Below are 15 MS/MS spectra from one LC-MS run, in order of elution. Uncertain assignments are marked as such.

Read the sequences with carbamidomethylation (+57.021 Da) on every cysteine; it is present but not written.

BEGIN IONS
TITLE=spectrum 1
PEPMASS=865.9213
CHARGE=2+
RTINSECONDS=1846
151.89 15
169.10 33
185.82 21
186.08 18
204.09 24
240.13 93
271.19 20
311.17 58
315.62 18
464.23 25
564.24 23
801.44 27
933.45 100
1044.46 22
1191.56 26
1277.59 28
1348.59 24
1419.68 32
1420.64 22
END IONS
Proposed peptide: AAPAAASEQPDSAVSTEK isolated at M+1 - 85% / something unlisted - 15%
PTMs: none
Bonds covered: 5 of 17
Protein: Partner of Y14 and mago (PYM1, A0A6J2D445)
Residues: 132-149
Peak annotations: 464.23 is y4; 933.45 is y9; 1277.59 is y12; 240.13 is b3; 311.17 is b4; 169.10 is AP internal

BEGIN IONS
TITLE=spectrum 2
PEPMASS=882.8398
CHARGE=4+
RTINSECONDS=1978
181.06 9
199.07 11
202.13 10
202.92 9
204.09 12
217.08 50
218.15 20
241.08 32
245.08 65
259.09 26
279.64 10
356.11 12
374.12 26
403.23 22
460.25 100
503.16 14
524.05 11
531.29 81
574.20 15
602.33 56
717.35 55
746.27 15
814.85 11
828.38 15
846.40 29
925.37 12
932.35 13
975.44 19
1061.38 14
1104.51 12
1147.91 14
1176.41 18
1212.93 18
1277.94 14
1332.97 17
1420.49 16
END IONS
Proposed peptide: DEEEADKDEDEDEEDDKEEEEEEDAAGGQAK isolated at M+1 - 99%
PTMs: none
Bonds covered: 16 of 30
Protein: Calreticulin (CALR, A0A6J2CJ89)
Residues: 378-408
Peak annotations: 218.15 is y2; 403.23 is y4; 460.25 is y5; 531.29 is y6; 602.33 is y7; 717.35 is y8; 846.40 is y9; 975.44 is y10; 245.08 is b2; 374.12 is b3; 503.16 is b4; 574.20 is b5; 932.35 is b8; 1176.41 is b10; 1420.49 is b12; 1147.91 is b19++; 828.38 is y9-H2O; 356.11 is b3-H2O; 1332.97 is b22-NH3++; 217.08 is a2; 241.08 is EE-H2O internal; 259.09 is EE internal

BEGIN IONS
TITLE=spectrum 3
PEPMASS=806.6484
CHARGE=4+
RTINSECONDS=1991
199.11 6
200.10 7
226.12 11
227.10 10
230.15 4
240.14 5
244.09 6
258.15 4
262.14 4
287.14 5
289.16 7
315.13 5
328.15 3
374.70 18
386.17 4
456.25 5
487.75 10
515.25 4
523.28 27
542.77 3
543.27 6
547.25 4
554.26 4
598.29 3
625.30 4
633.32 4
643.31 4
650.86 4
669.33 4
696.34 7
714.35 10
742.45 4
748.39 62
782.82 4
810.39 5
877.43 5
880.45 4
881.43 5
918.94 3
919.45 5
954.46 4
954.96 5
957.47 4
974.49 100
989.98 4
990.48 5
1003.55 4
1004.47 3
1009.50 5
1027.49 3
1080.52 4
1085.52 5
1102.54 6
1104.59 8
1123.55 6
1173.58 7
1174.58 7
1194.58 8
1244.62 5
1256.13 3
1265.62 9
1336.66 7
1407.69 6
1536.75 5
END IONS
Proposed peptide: LGSAADQAPETKPGAQAEGGAAAAQPEPQPHGGR isolated at M+1 - 90%
PTMs: none
Bonds covered: 15 of 33
Protein: Telomeric repeat-binding factor 2-interacting protein 1 (LOC113935547, A0A6J2EYU4)
Residues: 101-134
Peak annotations: 289.16 is y3; 523.28 is y5; 262.14 is y5++; 748.39 is y7; 374.70 is y7++; 877.43 is y8; 974.49 is y9; 487.75 is y9++; 1102.54 is y10; 1173.58 is y11; 1244.62 is y12; 1027.49 is y22++; 258.15 is b3; 515.25 is b6; 643.31 is b7; 714.35 is b8; 918.94 is b20++; 954.46 is b21++; 989.98 is b22++; 957.47 is y9-NH3; 1085.52 is y10-NH3; 542.77 is y10-H2O++; 543.27 is y10-NH3++; 240.14 is b3-H2O; 625.30 is b7-H2O; 696.34 is b8-H2O; 881.43 is b19-H2O++; 230.15 is a3; 199.11 is PE-CO internal; 200.10 is QA internal; 226.12 is QP internal; 227.10 is PE internal; 244.09 is DQ internal; 287.14 is GSAA internal; 315.13 is ADQ internal; 328.15 is PET internal; 386.17 is AADQ internal; 456.25 is PETK internal; 554.26 is PGAQAE internal; 954.96 is b21++ iso1; 990.48 is b22++ iso1; 1174.58 is y11 iso1

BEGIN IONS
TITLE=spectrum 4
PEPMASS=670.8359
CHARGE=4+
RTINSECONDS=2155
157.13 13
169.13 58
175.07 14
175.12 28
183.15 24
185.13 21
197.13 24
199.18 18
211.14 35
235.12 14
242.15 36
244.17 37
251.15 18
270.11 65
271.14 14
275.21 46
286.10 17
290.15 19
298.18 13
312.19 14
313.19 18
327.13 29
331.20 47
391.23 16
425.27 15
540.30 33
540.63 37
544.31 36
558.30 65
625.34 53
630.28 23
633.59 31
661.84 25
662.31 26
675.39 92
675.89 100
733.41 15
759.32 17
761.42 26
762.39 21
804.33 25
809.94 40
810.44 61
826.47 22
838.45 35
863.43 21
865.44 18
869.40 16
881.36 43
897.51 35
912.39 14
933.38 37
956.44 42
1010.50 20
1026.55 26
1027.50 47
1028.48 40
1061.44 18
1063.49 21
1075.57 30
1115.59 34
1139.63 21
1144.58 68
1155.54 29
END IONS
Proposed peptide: SSEAKDGEEAGPGDPLLEAGPKPGDKK isolated at M+1 - 99%
PTMs: none
Bonds covered: 13 of 26
Protein: Hsp90 co-chaperone Cdc37 (CDC37, A0A6J2CL68)
Residues: 350-376
Peak annotations: 275.21 is y2; 544.31 is y5; 826.47 is y8; 897.51 is y9; 1026.55 is y10; 1139.63 is y11; 675.39 is y13++; 761.42 is y15++; 809.94 is y16++; 540.30 is y16+++; 838.45 is y17++; 175.07 is b2; 804.33 is b8; 933.38 is b9; 1061.44 is b11; 1144.58 is y23-NH3++; 286.10 is b3-H2O; 270.11 is PGD internal; 327.13 is GPGD internal; 540.63 is y16+++ iso1; 675.89 is y13++ iso1; 810.44 is y16++ iso1

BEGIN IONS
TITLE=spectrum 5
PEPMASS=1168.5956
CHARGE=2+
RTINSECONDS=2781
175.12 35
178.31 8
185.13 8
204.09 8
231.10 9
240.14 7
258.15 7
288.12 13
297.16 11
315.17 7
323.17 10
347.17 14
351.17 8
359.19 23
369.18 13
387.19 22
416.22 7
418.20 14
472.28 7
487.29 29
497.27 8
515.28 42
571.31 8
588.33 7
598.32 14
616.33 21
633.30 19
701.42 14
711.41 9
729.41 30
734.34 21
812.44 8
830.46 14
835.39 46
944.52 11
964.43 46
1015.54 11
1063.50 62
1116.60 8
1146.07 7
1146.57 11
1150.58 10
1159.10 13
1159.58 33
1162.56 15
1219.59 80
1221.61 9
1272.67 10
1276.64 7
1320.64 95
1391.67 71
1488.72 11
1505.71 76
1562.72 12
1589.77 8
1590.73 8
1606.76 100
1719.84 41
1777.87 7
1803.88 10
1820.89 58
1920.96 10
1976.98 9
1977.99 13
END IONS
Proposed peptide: KTEGVTLTNATGVVETTSQAGDR isolated at M+1 - 99%
PTMs: none
Bonds covered: 18 of 22
Protein: Protein kinase C and casein kinase substrate in neurons protein 1 (PACSIN1, A0A6J2DR83)
Residues: 322-344
Peak annotations: 175.12 is y1; 347.17 is y3; 418.20 is y4; 633.30 is y6; 734.34 is y7; 835.39 is y8; 964.43 is y9; 1063.50 is y10; 1162.56 is y11; 1219.59 is y12; 1320.64 is y13; 1391.67 is y14; 1505.71 is y15; 1606.76 is y16; 1719.84 is y17; 1820.89 is y18; 1976.98 is y20; 359.19 is b3; 416.22 is b4; 515.28 is b5; 616.33 is b6; 729.41 is b7; 830.46 is b8; 944.52 is b9; 1015.54 is b10; 1116.60 is b11; 1272.67 is b13; 1803.88 is y18-NH3; 497.27 is b5-H2O; 598.32 is b6-H2O; 711.41 is b7-H2O; 812.44 is b8-H2O; 487.29 is a5; 588.33 is a6; 701.42 is a7; 1159.10 is precursor-H2O++; 1159.58 is precursor-NH3++; 231.10 is TE internal; 240.14 is GVT-H2O internal; 258.15 is GVT internal; 288.12 is TEG internal; 387.19 is TEGV internal; 1977.99 is y20 iso1

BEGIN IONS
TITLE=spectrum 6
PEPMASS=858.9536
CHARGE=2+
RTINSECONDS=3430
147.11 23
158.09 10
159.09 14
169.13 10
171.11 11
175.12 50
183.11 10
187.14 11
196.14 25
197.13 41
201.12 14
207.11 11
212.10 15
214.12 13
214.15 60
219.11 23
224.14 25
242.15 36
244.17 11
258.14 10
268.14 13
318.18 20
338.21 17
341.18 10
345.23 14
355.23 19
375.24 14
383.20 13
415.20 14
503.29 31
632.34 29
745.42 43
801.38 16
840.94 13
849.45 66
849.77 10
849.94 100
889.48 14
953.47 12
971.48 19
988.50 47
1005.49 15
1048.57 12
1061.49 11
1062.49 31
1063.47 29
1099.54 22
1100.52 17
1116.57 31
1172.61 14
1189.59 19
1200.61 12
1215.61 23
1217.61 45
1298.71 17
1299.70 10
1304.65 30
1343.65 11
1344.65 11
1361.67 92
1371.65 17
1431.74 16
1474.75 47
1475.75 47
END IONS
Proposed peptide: QLLGSTQQDLEQSLR isolated at M+1 - 99%
PTMs: none
Bonds covered: 11 of 14
Protein: Pre-B-cell leukemia transcription factor-interacting protein 1 isoform X1 (PBXIP1, A0A6J2EMG0)
Residues: 396-410
Peak annotations: 175.12 is y1; 375.24 is y3; 503.29 is y4; 632.34 is y5; 745.42 is y6; 988.50 is y8; 1116.57 is y9; 1217.61 is y10; 1304.65 is y11; 1361.67 is y12; 1474.75 is y13; 242.15 is b2; 355.23 is b3; 971.48 is b9; 158.09 is y1-NH3; 1099.54 is y9-NH3; 1343.65 is y12-H2O; 224.14 is b2-H2O; 338.21 is b3-NH3; 953.47 is b9-H2O; 214.15 is a2; 849.45 is precursor-H2O++; 849.94 is precursor-NH3++; 171.11 is LG internal; 183.11 is SL-H2O internal; 201.12 is SL internal; 258.14 is LGS internal; 1344.65 is y12-H2O iso1; 1475.75 is y13 iso1

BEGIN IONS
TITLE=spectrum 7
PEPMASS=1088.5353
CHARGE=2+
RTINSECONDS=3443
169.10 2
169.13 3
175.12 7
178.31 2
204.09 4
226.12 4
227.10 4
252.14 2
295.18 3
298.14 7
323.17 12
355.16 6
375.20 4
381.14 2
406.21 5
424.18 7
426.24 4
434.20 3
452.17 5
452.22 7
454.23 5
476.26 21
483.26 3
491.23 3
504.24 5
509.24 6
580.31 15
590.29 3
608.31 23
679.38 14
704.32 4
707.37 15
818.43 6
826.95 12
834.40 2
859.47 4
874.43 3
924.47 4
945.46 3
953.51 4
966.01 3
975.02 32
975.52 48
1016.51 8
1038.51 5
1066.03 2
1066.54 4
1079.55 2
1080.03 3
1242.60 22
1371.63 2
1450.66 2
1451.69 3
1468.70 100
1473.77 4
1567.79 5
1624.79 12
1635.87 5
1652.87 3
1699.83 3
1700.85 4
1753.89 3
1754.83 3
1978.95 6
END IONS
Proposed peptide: VPGPAEGVPEPEAAAVAEEAER isolated at M+1 - 99%
PTMs: none
Bonds covered: 14 of 21
Protein: Transmembrane protein 132A isoform X1 (TMEM132A, A0A6J2BX97)
Residues: 515-536
Peak annotations: 175.12 is y1; 375.20 is y3; 504.24 is y4; 704.32 is y6; 874.43 is y8; 945.46 is y9; 1016.51 is y10; 1242.60 is y12; 1371.63 is y13; 1468.70 is y14; 1567.79 is y15; 1624.79 is y16; 1978.95 is y20; 1038.51 is y21++; 608.31 is b7; 707.37 is b8; 1451.69 is y14-NH3; 590.29 is b7-H2O; 169.13 is a2; 580.31 is a7; 679.38 is a8; 226.12 is GPA internal; 227.10 is PE internal; 252.14 is PGP internal; 298.14 is PAE internal; 323.17 is PGPA internal; 355.16 is GPAE internal; 452.22 is PGPAE internal; 454.23 is PAEGV internal; 509.24 is PGPAEG internal

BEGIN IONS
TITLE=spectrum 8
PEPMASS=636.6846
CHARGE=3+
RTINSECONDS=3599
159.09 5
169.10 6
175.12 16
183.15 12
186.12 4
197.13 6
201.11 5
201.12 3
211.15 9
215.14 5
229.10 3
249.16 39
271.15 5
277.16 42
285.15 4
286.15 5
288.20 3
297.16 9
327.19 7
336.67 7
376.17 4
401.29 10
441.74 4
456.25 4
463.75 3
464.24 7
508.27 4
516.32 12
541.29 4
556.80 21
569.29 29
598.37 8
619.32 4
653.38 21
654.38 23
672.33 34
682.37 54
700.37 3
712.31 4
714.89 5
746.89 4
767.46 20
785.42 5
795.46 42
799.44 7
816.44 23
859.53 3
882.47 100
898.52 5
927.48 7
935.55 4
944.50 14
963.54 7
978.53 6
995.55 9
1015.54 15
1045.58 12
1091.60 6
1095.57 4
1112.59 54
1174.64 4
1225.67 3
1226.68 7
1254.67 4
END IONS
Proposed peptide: REPWLLPAQYHDIIR isolated at M+1 - 99%
PTMs: none
Bonds covered: 12 of 14
Protein: Neutral alpha-glucosidase AB (GANAB, A0A6J2BQB5)
Residues: 1202-1216
Peak annotations: 175.12 is y1; 288.20 is y2; 401.29 is y3; 516.32 is y4; 653.38 is y5; 327.19 is y5++; 816.44 is y6; 944.50 is y7; 1015.54 is y8; 508.27 is y8++; 1112.59 is y9; 556.80 is y9++; 1225.67 is y10; 286.15 is b2; 569.29 is b4; 285.15 is b4++; 682.37 is b5; 795.46 is b6; 963.54 is b8; 1091.60 is b9; 1254.67 is b10; 927.48 is y7-NH3; 463.75 is y7-H2O++; 464.24 is y7-NH3++; 1095.57 is y9-NH3; 619.32 is b10-NH3++; 541.29 is a4; 654.38 is a5; 767.46 is a6; 935.55 is a8; 1226.68 is a10; 169.10 is PA internal; 183.15 is LP-CO internal; 211.15 is LP internal; 297.16 is PAQ internal; 712.31 is PAQYHD internal; 159.09 is immonium W

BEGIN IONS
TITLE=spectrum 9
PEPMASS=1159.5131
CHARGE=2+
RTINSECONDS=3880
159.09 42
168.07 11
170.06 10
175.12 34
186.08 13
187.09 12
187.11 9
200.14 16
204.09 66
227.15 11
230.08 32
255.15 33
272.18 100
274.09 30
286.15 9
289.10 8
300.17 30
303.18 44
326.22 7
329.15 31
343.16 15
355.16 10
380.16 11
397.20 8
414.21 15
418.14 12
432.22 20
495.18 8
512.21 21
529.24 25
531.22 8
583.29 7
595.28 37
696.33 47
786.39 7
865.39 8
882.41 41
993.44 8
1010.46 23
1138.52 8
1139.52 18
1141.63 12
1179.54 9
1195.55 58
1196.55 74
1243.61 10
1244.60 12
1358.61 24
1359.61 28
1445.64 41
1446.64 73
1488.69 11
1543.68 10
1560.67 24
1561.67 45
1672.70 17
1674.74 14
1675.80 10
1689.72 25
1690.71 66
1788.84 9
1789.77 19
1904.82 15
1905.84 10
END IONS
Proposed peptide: WINDVEDSYGQQWTYEQR isolated at M+1 - 45% / WINDVEDSYGQ(deam)QWTYEQR - 35% / something unlisted - 20%
Deamidation and a 13C precursor both add about 1 Da.
Peak annotations (best match): 175.12 is y1; 303.18 is y2; 432.22 is y3; 595.28 is y4; 696.33 is y5; 882.41 is y6; 1010.46 is y7; 1138.52 is y8; 1195.55 is y9; 1358.61 is y10; 1445.64 is y11; 1560.67 is y12; 1689.72 is y13; 300.17 is b2; 414.21 is b3; 529.24 is b4; 286.15 is y2-NH3; 865.39 is y6-NH3; 993.44 is y7-NH3; 1672.70 is y13-NH3; 512.21 is b4-NH3; 272.18 is a2; 230.08 is ND internal; 329.15 is NDV internal; 343.16 is IND internal; 159.09 is immonium W; 1139.52 is y8 iso1; 1196.55 is y9 iso1; 1359.61 is y10 iso1; 1446.64 is y11 iso1; 1561.67 is y12 iso1

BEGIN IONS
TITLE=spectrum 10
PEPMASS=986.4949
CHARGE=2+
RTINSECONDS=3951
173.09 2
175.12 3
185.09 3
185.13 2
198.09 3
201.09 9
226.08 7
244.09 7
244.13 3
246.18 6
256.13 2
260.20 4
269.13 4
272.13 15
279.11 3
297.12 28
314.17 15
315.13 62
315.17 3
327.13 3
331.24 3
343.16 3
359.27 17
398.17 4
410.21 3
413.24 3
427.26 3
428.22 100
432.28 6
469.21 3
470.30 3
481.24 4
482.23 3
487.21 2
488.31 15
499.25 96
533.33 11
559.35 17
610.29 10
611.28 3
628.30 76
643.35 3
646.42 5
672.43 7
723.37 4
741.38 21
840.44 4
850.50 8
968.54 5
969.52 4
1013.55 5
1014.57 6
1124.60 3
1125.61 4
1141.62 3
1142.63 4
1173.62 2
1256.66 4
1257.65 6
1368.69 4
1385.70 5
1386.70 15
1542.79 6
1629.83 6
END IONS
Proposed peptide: AAEASGVEDQYGFLTTAIK isolated at M+1 - 80% / AAEASGVEDQ(deam)YGFLTTAIK - 10%
Deamidation and a 13C precursor both add about 1 Da.
Protein: Microtubule-associated protein 1B isoform X1 (MAP1B, A0A6J2E0P3)
Residues: 1051-1069
Peak annotations (best match): 260.20 is y2; 331.24 is y3; 432.28 is y4; 533.33 is y5; 646.42 is y6; 850.50 is y8; 1141.62 is y10; 1256.66 is y11; 1385.70 is y12; 272.13 is b3; 343.16 is b4; 487.21 is b6; 1124.60 is y10-NH3; 1368.69 is y12-NH3; 469.21 is b6-H2O; 244.13 is a3; 315.17 is a4; 1125.61 is y10-NH3 iso1; 1142.63 is y10 iso1; 1257.65 is y11 iso1; 1386.70 is y12 iso1

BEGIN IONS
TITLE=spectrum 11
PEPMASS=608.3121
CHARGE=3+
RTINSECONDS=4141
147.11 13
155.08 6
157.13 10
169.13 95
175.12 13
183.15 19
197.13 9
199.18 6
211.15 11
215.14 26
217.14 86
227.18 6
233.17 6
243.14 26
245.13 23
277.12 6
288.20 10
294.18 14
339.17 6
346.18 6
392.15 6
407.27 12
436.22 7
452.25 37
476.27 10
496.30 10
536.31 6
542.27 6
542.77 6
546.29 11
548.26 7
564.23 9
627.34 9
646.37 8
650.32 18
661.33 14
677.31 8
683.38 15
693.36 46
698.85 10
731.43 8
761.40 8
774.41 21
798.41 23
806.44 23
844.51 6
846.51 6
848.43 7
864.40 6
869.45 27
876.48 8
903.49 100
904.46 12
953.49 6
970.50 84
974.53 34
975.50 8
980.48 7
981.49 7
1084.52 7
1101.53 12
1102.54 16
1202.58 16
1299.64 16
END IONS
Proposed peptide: AIPSGPPPMAEFMAHLR isolated at M+1 - 90%
PTMs: none
Bonds covered: 9 of 16
Protein: C-X-C motif chemokine 16 (CXCL16, A0A6J2FLP7)
Residues: 39-55
Peak annotations: 175.12 is y1; 288.20 is y2; 496.30 is y4; 627.34 is y5; 774.41 is y6; 1202.58 is y10; 1299.64 is y11; 650.32 is y11++; 698.85 is y12++; 848.43 is b9; 157.13 is a2

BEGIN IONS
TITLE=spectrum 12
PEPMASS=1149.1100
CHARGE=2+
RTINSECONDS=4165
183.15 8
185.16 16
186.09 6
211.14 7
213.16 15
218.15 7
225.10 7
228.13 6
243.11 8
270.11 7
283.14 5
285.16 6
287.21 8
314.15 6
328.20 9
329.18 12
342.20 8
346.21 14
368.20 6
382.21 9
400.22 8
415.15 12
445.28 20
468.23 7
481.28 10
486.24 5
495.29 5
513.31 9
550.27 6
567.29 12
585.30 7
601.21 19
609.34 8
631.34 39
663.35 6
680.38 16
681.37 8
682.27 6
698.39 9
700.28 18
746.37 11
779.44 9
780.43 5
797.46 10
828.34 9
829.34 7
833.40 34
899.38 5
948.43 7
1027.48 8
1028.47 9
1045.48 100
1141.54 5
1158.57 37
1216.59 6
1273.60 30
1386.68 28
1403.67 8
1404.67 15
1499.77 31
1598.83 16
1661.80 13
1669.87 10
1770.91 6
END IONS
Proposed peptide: LVGQGATAVLLDLPDSDGEVQAK isolated at M+1 - 99%
PTMs: none
Bonds covered: 16 of 22
Protein: 3-hydroxyacyl-CoA dehydrogenase type-2 (HSD17B10, A0A6J2E774)
Residues: 30-52
Peak annotations: 218.15 is y2; 346.21 is y3; 445.28 is y4; 631.34 is y6; 746.37 is y7; 833.40 is y8; 948.43 is y9; 1045.48 is y10; 1158.57 is y11; 1273.60 is y12; 1386.68 is y13; 1499.77 is y14; 1598.83 is y15; 1669.87 is y16; 1770.91 is y17; 213.16 is b2; 698.39 is b8; 797.46 is b9; 328.20 is y3-H2O; 329.18 is y3-NH3; 1027.48 is y10-H2O; 1028.47 is y10-NH3; 1141.54 is y11-NH3; 609.34 is b7-H2O; 680.38 is b8-H2O; 681.37 is b8-NH3; 779.44 is b9-H2O; 780.43 is b9-NH3; 185.16 is a2; 183.15 is LP-CO internal; 186.09 is GQ internal; 211.14 is LP internal; 228.13 is VQ internal; 243.11 is GQG internal; 285.16 is VGQ internal; 314.15 is GQGA internal; 342.20 is LLD internal; 415.15 is PDSD internal; 601.21 is PDSDGE internal

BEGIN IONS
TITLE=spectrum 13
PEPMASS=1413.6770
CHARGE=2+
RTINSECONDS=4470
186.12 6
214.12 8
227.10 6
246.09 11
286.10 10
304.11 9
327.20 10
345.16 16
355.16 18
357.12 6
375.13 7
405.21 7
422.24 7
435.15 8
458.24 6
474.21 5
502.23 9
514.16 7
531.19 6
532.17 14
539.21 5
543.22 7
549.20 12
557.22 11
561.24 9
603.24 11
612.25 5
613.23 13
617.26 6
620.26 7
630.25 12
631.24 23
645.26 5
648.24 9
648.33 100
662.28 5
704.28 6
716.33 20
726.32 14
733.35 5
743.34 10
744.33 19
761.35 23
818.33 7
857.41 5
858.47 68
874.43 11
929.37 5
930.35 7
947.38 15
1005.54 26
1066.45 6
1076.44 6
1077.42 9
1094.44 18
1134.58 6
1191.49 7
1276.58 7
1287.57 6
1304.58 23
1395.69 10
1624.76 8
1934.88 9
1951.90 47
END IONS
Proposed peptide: SSEMNVLIPTEGGDFNEFPIPEQFK isolated at M+1 - 99%
PTMs: none
Bonds covered: 12 of 24
Protein: Adenylyl cyclase-associated protein (CAP1, A0A6J2E6C3)
Residues: 433-457
Peak annotations: 422.24 is y3; 648.33 is y5; 858.47 is y7; 1005.54 is y8; 1134.58 is y9; 1395.69 is y11; 1624.76 is y14; 1951.90 is y17; 304.11 is b3; 435.15 is b4; 549.20 is b5; 761.35 is b7; 874.43 is b8; 405.21 is y3-NH3; 1934.88 is y17-NH3; 286.10 is b3-H2O; 531.19 is b5-H2O; 532.17 is b5-NH3; 630.25 is b6-H2O; 631.24 is b6-NH3; 743.34 is b7-H2O; 744.33 is b7-NH3; 857.41 is b8-NH3; 733.35 is a7; 186.12 is NV-CO internal; 214.12 is NV internal; 227.10 is PE internal; 246.09 is MN internal; 327.20 is NVL internal; 345.16 is MNV internal; 355.16 is PEQ internal; 357.12 is EMN-H2O internal; 375.13 is EMN internal; 458.24 is MNVL internal; 474.21 is EMNV internal; 502.23 is PEQF internal; 557.22 is PTEGGD internal

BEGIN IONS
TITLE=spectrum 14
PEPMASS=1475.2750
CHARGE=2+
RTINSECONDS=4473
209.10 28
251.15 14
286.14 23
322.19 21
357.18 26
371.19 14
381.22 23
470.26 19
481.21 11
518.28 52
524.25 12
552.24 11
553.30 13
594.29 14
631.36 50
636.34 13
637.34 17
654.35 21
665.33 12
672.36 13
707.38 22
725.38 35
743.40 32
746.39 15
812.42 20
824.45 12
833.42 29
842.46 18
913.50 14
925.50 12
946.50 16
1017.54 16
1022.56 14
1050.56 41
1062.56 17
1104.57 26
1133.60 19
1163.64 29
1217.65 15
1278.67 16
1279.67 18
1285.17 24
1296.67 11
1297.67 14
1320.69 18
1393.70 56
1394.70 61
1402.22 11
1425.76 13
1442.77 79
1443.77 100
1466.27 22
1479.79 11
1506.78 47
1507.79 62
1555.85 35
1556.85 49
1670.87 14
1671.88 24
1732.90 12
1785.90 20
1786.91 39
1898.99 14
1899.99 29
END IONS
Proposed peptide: VADALTTAVAHIDDLPGALSALSDLHAYK isolated at M+1 - 99%
PTMs: none
Bonds covered: 21 of 28
Protein: Hemoglobin subunit alpha (HBA1, A0A6J2EM93)
Residues: 63-91
Peak annotations: 381.22 is y3; 518.28 is y4; 631.36 is y5; 746.39 is y6; 833.42 is y7; 946.50 is y8; 1017.54 is y9; 1104.57 is y10; 1217.65 is y11; 1442.77 is y14; 1555.85 is y15; 1670.87 is y16; 1785.90 is y17; 1898.99 is y18; 286.14 is b3; 357.18 is b4; 470.26 is b5; 672.36 is b7; 743.40 is b8; 842.46 is b9; 913.50 is b10; 1050.56 is b11; 1163.64 is b12; 1278.67 is b13; 1393.70 is b14; 1506.78 is b15; 553.30 is b6-H2O; 654.35 is b7-H2O; 725.38 is b8-H2O; 824.45 is b9-H2O; 1022.56 is a11; 1466.27 is precursor-NH3++; 209.10 is AH internal; 251.15 is HI internal; 322.19 is AHI internal; 371.19 is ADAL internal; 481.21 is HIDD internal; 1279.67 is b13 iso1; 1394.70 is b14 iso1; 1443.77 is y14 iso1; 1507.79 is b15 iso1; 1556.85 is y15 iso1; 1671.88 is y16 iso1; 1786.91 is y17 iso1; 1899.99 is y18 iso1

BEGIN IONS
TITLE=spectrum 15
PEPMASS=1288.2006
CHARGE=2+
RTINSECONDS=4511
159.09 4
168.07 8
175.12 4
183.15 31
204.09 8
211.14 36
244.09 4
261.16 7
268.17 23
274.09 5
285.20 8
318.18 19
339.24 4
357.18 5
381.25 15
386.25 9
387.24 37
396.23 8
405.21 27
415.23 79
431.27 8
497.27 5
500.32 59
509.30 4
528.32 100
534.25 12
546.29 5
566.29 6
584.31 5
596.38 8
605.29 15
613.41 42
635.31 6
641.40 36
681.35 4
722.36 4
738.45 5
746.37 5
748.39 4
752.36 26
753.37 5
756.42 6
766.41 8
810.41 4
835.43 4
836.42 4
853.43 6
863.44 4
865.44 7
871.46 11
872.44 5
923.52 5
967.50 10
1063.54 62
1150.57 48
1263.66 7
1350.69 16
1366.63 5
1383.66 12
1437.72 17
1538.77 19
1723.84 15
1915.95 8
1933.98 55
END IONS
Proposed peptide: IPIGFIPLGQTSSLSPTLFAESGNK isolated at M+1 - 99%
PTMs: none
Bonds covered: 19 of 24
Protein: Acylglycerol kinase, mitochondrial (AGK, A0A6J2BI63)
Residues: 147-171
Peak annotations: 261.16 is y2; 318.18 is y3; 405.21 is y4; 534.25 is y5; 605.29 is y6; 752.36 is y7; 865.44 is y8; 1063.54 is y10; 1150.57 is y11; 1263.66 is y12; 1350.69 is y13; 1437.72 is y14; 1538.77 is y15; 1723.84 is y17; 1933.98 is y19; 967.50 is y19++; 211.14 is b2; 381.25 is b4; 528.32 is b5; 641.40 is b6; 738.45 is b7; 853.43 is y17-H2O++; 183.15 is a2; 500.32 is a5; 613.41 is a6; 268.17 is PIG internal; 396.23 is PLGQ internal; 415.23 is PIGF internal; 497.27 is PLGQT internal; 584.31 is PLGQTS internal

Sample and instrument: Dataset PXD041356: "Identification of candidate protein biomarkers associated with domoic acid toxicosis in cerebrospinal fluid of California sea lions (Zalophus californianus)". The sample was obtained from Zalophus californianus. Sample conditions: material: cerebrospinal fluid; setting: stranded animals in rehabilitation, collected post-mortem. Enzyme: trypsin. The mass spectrometer used for acquisition was Orbitrap Fusion Lumos.